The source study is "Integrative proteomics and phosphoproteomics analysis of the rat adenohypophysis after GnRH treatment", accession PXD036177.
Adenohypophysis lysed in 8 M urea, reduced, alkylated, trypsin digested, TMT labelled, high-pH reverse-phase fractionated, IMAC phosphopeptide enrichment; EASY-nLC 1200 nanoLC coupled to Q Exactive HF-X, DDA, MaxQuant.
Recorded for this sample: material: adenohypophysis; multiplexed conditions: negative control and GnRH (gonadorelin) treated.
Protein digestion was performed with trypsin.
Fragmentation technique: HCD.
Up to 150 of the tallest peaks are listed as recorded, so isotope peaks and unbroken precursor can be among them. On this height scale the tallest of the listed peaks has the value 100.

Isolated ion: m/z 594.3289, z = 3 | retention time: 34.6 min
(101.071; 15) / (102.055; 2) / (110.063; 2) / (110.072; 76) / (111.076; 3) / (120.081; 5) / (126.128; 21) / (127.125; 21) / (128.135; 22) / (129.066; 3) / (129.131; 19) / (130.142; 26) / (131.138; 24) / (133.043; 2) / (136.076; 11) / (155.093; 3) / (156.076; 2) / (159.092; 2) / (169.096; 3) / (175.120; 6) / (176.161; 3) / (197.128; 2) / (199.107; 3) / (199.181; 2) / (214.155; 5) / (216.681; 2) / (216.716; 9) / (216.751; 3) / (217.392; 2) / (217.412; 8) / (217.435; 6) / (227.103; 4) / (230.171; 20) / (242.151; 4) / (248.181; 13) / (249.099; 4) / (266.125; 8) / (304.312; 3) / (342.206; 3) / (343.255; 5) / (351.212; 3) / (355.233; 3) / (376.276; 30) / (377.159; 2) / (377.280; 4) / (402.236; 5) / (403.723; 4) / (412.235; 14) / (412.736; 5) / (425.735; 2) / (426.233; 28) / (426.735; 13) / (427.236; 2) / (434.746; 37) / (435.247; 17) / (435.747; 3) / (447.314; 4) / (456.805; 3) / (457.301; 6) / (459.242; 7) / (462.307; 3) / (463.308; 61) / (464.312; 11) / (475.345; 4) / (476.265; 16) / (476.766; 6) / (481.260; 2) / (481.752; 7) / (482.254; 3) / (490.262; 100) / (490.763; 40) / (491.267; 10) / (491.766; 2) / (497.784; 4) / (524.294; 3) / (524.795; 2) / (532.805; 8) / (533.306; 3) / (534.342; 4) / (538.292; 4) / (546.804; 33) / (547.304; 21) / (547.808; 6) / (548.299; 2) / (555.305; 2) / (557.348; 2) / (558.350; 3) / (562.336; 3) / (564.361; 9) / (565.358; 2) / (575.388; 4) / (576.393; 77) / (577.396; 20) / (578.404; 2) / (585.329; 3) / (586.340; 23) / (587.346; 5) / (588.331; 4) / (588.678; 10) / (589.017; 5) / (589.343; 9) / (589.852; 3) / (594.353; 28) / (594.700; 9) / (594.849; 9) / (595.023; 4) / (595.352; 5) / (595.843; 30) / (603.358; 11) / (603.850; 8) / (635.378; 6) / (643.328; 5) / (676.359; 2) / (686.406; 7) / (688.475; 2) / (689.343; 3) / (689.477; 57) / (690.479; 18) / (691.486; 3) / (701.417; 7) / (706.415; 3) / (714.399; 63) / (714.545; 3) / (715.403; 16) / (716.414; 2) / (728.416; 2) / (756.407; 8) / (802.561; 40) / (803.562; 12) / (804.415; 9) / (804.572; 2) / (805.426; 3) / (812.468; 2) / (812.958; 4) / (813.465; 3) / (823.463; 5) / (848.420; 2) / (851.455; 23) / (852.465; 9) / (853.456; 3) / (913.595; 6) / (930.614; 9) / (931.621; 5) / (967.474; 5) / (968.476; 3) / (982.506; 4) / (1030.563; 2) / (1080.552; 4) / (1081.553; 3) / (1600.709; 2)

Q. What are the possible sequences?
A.
1. (tmt)-EMVSQYLHTSK(tmt)	99%

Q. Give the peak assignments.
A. 490.262 -> b2, 110.072 -> H immonium, 463.308 -> y2, 376.276 -> y1, 130.142 -> tag reporter, 131.138 -> tag reporter, 128.135 -> tag reporter, 126.128 -> tag reporter, 127.125 -> tag reporter, 230.171 -> whole tag, 129.131 -> tag reporter, 101.071 -> Q immonium, 136.076 -> Y immonium, 464.312 -> y2 isotope, 491.267 -> b2 isotope, 804.415 -> b5, 564.361 -> y3, 701.417 -> y4, 967.474 -> b6, 377.280 -> y1 isotope, 1080.552 -> b7, 588.331 -> precursor-H2O+++, 968.476 -> b6 isotope, 342.206 -> y4-H2O++, 351.212 -> y4++, 111.076 -> H immonium isotope, 1081.553 -> b7 isotope, 676.359 -> b4, 102.055 -> E immonium
Likely interfering peptide: (tmt)-LNEQHQLILSK(tmt)/3 at m/z 594.36, with 457.301 -> b2, 576.393 -> y3, 586.340 -> b3, 689.477 -> y4, 714.399 -> b4, 802.561 -> y5, 851.455 -> b5